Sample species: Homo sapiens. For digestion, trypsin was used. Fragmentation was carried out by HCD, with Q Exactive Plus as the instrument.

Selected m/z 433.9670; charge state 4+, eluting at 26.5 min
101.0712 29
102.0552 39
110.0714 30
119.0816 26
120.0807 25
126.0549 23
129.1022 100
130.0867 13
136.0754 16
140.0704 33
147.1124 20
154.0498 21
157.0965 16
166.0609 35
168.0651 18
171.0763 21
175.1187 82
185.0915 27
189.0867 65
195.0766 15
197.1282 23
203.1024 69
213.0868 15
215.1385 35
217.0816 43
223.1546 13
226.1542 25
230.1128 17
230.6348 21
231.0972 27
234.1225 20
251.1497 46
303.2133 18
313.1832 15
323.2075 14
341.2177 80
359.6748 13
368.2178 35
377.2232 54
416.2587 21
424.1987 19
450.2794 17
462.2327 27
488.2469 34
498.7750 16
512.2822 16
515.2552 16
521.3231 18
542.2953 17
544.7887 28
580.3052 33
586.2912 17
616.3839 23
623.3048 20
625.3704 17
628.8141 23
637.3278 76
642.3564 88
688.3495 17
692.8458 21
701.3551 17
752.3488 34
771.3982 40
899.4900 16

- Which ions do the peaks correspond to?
  y1 +R at 175.1187 | y3²⁺ +ER at 230.6348 | y5²⁺ +EE at 359.6748 | y6²⁺ +E at 424.1987 | y7²⁺ +K at 488.2469 | y8²⁺ +L at 544.7887 | y9²⁺ +A at 580.3052 | y10²⁺ +N at 637.3278 | y11²⁺ +Q at 701.3551 | b2 +TE at 231.0972 | y10-NH3²⁺ at 628.8141 | y11-NH3²⁺ at 692.8458 | b2-H2O at 213.0868 | a2 at 203.1024 | Imm-Q at 101.0712 | Imm-E at 102.0552

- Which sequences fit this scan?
  TETQNALKEEEERR - very high
Another precursor seems to contribute: SESPKEPEQLR [z=3] - b2 at 217.0816 | y3 at 416.2587 | y5 at 642.3564 | y6 at 771.3982 | y7 at 899.4900